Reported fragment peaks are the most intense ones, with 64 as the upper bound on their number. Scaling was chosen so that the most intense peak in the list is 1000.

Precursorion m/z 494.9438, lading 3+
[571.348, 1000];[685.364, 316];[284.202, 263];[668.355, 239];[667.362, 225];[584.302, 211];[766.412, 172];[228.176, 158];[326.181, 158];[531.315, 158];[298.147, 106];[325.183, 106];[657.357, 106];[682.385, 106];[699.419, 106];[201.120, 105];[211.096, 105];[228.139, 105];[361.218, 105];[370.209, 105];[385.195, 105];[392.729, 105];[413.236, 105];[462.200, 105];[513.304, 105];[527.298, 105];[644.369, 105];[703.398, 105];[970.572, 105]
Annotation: 571.348 is y5, 685.364 is b6, 284.202 is b2, 584.302 is b5, 766.412 is b7-H2O, 657.357 is a6, 682.385 is y6-NH3, 699.419 is y6, 413.236 is b3
Potential peptides:
1) (cam)-ILENGTVQPLDVK: toss-up, 40%
2) none of these: toss-up, 60%
Observed mass: 1481.810 Da

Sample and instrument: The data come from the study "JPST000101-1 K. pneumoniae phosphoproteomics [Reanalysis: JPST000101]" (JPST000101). organism=Klebsiella pneumoniae. Experimental condition: extract: phosphopeptide enrichment. The proteins were cleaved with trypsin. Instrument = TripleTOF 5600.